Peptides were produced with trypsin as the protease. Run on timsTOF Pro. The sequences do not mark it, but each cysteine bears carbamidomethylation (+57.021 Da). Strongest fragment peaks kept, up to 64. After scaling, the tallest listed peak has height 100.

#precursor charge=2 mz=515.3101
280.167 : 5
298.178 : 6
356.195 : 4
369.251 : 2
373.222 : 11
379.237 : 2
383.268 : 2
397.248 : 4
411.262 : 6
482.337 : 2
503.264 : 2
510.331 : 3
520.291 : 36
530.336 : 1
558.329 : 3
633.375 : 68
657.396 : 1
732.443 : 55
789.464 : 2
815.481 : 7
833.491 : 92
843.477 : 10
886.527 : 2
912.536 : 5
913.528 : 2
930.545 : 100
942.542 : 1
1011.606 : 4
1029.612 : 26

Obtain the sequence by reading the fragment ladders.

The precursor ion at m/z 515.3101 carries charge 2+, so its neutral mass is 1028.606 Da.

In the y series, reading runs from the C-terminus and begins at water plus a proton (19.018):
y? 373.222: +354.204 = an unassigned stretch
y? 520.291: +147.069 = F
y? 633.375: +113.084 = L/I
y? 732.443: +99.068 = V
y? 833.491: +101.048 = T
y? 930.545: +97.054 = P
Going from the last y ion to the whole peptide (MH+): 99.07 = V

b ladder, starting at 1.007 for a proton, read from the N-terminus:
b? 298.178: +297.171 = an unassigned stretch
b? 397.248: +99.070 = V
b? 510.331: +113.083 = L/I
b? 657.396: +147.065 = F
From the final b ion to the full peptide (MH+, water subtracted): 354.21 = an unassigned stretch

Putting the steps together: VPTVLF{354.204}. This is not a full sequence. Read L as L or I.

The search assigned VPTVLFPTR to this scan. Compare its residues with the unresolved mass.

354.204 Da is PTR, whose residues add up to 354.202.
Whole peptide: calculated 1028.602 Da, measured 1028.606.

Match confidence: 99%
Assignments: 280.17: b3-H2O | 298.18: b3 | 356.20: y3-NH3 | 369.25: a4 | 373.22: y3 | 379.24: b4-H2O | 397.25: b4 | 411.26: internal-PTVL | 482.34: a5 | 503.26: y4-NH3 | 510.33: b5 | 520.29: y4 | 558.33: internal-PTVLF | 633.38: y5 | 657.40: b6 | 732.44: y6 | 815.48: y7-H2O | 833.49: y7 | 912.54: y8-H2O | 930.55: y8 | 1029.61: parent